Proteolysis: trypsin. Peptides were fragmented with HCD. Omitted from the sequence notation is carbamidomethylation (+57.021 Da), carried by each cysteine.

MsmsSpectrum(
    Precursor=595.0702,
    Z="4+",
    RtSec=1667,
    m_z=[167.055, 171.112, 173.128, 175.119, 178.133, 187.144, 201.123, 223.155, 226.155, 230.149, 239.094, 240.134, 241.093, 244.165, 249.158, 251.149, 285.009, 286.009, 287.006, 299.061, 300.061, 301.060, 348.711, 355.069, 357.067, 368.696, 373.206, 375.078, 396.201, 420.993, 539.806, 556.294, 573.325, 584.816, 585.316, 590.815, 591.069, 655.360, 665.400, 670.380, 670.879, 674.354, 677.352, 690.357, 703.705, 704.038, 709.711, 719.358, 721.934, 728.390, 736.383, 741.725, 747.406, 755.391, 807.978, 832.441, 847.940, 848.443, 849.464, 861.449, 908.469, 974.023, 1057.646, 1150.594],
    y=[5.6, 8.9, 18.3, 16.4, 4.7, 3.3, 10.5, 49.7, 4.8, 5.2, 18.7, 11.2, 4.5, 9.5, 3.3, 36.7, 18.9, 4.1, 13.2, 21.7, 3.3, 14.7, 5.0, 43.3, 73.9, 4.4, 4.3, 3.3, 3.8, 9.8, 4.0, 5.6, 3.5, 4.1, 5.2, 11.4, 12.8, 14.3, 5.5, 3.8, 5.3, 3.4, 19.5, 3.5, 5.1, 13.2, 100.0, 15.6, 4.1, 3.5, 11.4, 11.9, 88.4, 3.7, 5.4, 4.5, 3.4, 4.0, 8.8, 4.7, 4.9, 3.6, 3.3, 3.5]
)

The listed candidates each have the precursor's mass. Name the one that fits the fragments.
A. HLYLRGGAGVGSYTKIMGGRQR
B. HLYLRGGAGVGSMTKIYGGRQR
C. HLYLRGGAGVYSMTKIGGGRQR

B fits best.

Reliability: firm
Explained peaks: y1 175.119, y5 573.325, y6 736.383, y6^2+ 368.696, y7 849.464, y9^2+ 539.806, y12^2+ 677.352, y14^2+ 755.391, y17^2+ 847.940, y19^3+ 655.360, y20^3+ 709.711, y21^3+ 747.406, b2 251.149, b12^2+ 584.816, y5-17 556.294, y6-17 719.358, y7-17 832.441, y19-17^2+ 974.023, b3-18 396.201, b9-17 908.469, b12-18 1150.594, a2 223.155, p-17^4+ 590.815, internal-TK 230.149, b12^2+ M+1 585.316, p-17^4+ M+1 591.069, y17^2+ M+1 848.443